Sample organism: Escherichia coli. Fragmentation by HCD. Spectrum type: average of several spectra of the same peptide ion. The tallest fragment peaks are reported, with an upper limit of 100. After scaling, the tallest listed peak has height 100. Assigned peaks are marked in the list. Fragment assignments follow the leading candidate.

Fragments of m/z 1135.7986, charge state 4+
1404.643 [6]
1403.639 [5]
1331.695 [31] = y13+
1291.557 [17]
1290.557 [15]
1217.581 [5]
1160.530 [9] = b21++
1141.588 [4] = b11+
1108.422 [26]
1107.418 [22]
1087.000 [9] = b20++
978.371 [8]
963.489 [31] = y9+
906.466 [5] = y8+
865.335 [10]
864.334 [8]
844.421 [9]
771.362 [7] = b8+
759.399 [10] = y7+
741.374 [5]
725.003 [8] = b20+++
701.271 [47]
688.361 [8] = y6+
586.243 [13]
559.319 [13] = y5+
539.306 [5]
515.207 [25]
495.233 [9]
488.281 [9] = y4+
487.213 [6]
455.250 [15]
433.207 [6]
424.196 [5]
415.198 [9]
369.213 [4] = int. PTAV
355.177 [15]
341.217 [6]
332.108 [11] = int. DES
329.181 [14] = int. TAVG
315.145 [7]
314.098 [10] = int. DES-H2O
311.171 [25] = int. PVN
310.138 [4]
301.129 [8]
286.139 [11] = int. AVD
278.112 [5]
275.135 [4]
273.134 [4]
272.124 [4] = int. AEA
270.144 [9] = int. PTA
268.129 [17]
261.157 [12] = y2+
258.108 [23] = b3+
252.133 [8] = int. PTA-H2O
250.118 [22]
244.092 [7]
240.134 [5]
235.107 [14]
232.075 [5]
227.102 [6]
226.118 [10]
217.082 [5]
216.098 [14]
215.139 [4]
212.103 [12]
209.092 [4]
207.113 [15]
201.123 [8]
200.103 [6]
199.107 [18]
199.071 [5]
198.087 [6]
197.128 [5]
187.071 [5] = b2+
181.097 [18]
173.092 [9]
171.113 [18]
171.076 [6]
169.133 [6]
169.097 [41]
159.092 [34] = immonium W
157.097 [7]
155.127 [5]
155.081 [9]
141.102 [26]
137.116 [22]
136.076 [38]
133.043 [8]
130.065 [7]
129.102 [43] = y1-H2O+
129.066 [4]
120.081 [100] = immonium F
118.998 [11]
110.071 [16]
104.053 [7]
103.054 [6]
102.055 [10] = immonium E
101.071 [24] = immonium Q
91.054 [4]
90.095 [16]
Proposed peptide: ADAQKAADNKKPVNSWTCEDFLAVDESFQPTAVGFAEALNNK
P(correct): 90%
Could also be: none in contention
Modifications: none
Elemental formula: C199H303N53O67S
Theoretical neutral mass: 4539.1653 Da
Intensity explained: 38%
Bonds covered: 14 of 41
Source protein: Acid stress chaperone HdeA (hdeA, P0AES9)
Location: 22-63
Taxon: Escherichia coli
Order taken from the database: A1-D2, Q4-D8, N9-K11, P12-D20, L22-Q29, P30-V33, L39-N40, N41-K42